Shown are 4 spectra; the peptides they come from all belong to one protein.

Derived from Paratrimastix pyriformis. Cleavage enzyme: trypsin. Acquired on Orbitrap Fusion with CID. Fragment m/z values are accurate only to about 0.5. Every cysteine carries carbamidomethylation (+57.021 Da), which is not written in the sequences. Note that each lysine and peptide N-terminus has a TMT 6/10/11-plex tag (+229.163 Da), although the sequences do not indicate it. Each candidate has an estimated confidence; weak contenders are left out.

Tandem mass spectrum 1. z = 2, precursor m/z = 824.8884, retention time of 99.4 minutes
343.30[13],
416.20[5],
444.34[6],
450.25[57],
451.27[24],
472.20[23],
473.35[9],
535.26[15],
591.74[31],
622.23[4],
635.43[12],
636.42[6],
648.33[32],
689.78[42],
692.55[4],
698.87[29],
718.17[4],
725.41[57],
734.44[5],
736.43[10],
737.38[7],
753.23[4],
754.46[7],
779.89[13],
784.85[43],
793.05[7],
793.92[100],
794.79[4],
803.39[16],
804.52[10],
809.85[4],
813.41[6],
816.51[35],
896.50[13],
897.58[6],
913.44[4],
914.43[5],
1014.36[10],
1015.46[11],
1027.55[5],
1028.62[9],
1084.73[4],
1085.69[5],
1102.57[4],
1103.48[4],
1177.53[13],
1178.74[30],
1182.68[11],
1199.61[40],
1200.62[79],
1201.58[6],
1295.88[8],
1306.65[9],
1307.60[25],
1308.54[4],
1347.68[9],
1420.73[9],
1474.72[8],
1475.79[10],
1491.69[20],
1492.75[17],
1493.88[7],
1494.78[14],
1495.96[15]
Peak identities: 450.25 -> y3 +FQR; 622.23 -> y5 +GD; 753.23 -> y6 +M; 913.44 -> y7 +C; 1014.36 -> y8 +T; 1177.53 -> y9 +Y; 1306.65 -> y10 +E; 343.30 -> b1 +L; 472.20 -> b2 +E; 635.43 -> b3 +Y; 736.43 -> b4 +T; 896.50 -> b5 +C; 1027.55 -> b6 +M; 1084.73 -> b7 +G; 1199.61 -> b8 +D; 1474.72 -> b10 +FQ; 444.34 -> a2; 451.27 -> y3 13C; 473.35 -> b2 13C; 636.42 -> b3 13C; 897.58 -> b5 13C
Suggested sequence: LEYTCMGDFQR
Certainty: 0.99
Alternatives: n/a

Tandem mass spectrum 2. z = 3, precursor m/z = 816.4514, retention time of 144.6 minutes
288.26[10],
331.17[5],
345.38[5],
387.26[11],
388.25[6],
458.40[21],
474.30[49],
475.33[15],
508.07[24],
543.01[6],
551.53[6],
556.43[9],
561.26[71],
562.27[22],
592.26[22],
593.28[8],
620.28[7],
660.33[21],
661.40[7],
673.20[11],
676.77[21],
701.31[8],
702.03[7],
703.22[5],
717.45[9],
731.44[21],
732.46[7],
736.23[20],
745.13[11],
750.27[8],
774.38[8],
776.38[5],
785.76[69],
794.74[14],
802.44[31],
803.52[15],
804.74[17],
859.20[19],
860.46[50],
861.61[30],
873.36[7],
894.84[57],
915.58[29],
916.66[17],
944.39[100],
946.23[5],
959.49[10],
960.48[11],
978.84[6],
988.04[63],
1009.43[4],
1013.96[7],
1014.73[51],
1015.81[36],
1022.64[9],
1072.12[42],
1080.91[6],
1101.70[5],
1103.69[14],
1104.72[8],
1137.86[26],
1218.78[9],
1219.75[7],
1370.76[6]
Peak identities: 288.26 -> y2 +LR; 387.26 -> y3 +V; 474.30 -> y4 +S; 561.26 -> y5 +S; 660.33 -> y6 +V; 731.44 -> y7 +A; 860.46 -> y8 +E; 959.49 -> y9 +V; 1103.69 -> y11 +GS; 717.45 -> y14++ +SQD; 331.17 -> b1 +T; 388.25 -> b2 +G; 592.26 -> b4 +GF; 802.44 -> b6 +PI; 915.58 -> b7 +I; 458.40 -> b7++; 1014.73 -> b8 +V; 1101.70 -> b9 +S; 701.31 -> b12++ +QDG; 745.13 -> b13++ +S; 794.74 -> b14++ +V; 859.20 -> b15++ +E; 894.84 -> b16++ +A; 944.39 -> b17++ +V; 475.33 -> y4 13C; 562.27 -> y5 13C; 593.28 -> b4 13C; 732.46 -> y7 13C; 803.52 -> b6 13C; 861.61 -> y8 13C; 916.66 -> b7 13C; 1015.81 -> b8 13C; 1104.72 -> y11 13C
Suggested sequence: TGGFPIIVSQDGSVEAVSSVLR
Certainty: 0.99
Alternatives: n/a

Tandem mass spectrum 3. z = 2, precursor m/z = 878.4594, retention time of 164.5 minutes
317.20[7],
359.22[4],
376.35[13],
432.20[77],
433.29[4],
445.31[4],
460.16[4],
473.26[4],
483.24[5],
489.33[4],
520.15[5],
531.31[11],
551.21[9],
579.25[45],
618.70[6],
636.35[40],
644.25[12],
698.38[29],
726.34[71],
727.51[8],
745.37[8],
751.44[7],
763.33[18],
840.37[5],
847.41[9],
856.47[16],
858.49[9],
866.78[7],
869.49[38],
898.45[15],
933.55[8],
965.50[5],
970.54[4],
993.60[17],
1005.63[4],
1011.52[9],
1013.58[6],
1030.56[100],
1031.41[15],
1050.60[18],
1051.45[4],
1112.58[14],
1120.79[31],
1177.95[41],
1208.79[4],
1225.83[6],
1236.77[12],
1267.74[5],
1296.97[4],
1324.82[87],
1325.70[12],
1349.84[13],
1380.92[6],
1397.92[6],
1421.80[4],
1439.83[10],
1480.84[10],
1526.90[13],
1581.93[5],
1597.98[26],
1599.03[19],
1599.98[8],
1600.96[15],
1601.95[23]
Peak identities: 520.15 -> y4; 763.33 -> y6 +GW; 933.55 -> y8 +GL; 1030.56 -> y9 +P; 1177.95 -> y10 +F; 1324.82 -> y11 +F; 1439.83 -> y12 +D; 317.20 -> b1 +S; 432.20 -> b2 +D; 579.25 -> b3 +F; 726.34 -> b4 +F; 993.60 -> b7 +PGL; 1050.60 -> b8 +G; 1236.77 -> b9 +W; 1349.84 -> b10 +L; 1480.84 -> b11 +M; 1581.93 -> b12 +T; 745.37 -> y6-H2O; 858.49 -> y7-H2O; 1013.58 -> y9-NH3; 1421.80 -> y12-H2O; 551.21 -> a3; 698.38 -> a4; 965.50 -> a7; 1208.79 -> a9; 869.49 -> parent-H2O++; 433.29 -> b2 13C; 727.51 -> b4 13C; 1031.41 -> y9 13C; 1051.45 -> b8 13C; 1325.70 -> y11 13C
Suggested sequence: SDFFPGLGWLMTR
Certainty: 0.99
Alternatives: n/a

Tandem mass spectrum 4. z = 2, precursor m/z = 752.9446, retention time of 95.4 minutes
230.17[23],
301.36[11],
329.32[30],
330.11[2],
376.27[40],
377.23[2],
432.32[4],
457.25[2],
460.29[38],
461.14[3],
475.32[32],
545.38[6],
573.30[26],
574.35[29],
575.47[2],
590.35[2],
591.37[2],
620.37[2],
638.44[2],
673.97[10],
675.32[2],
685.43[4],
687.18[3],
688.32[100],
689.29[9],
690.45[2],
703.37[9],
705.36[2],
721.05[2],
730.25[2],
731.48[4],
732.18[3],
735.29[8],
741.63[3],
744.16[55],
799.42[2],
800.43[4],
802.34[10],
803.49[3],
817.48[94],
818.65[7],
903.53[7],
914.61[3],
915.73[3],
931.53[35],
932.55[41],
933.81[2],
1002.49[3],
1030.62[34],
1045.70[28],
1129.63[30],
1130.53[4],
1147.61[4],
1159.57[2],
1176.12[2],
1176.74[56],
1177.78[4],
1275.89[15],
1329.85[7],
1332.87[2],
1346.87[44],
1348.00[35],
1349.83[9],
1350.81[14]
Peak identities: 376.27 -> y1 +K; 475.32 -> y2 +V; 574.35 -> y3 +V; 703.37 -> y4 +E; 817.48 -> y5 +N; 932.55 -> y6 +D; 1045.70 -> y7 +I; 1176.74 -> y8 +M; 329.32 -> b1 +V; 460.29 -> b2 +M; 573.30 -> b3 +I; 688.32 -> b4 +D; 802.34 -> b5 +N; 931.53 -> b6 +E; 1030.62 -> b7 +V; 1129.63 -> b8 +V; 457.25 -> y2-H2O; 685.43 -> y4-H2O; 799.42 -> y5-H2O; 800.43 -> y5-NH3; 1159.57 -> y8-NH3; 301.36 -> a1; 432.32 -> a2; 545.38 -> a3; 903.53 -> a6; 1002.49 -> a7; 744.16 -> parent-H2O++; 377.23 -> y1 13C; 461.14 -> b2 13C; 575.47 -> y3 13C; 689.29 -> b4 13C; 803.49 -> b5 13C; 818.65 -> y5 13C; 1130.53 -> b8 13C; 1177.78 -> y8 13C
Suggested sequence: VMIDNEVVK
Certainty: 0.99
Alternatives: n/a

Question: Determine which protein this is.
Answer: Calnexin (PAPYR_413, A0ABQ8UVM9).

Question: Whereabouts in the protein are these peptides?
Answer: TGGFPIIVSQDGSVEAVSSVLR (149-170), SDFFPGLGWLMTR (270-282), LEYTCMGDFQR (397-407), VMIDNEVVK (636-644).

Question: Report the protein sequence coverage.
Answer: The coverage comes to 55 of 1013 residues, or 5%.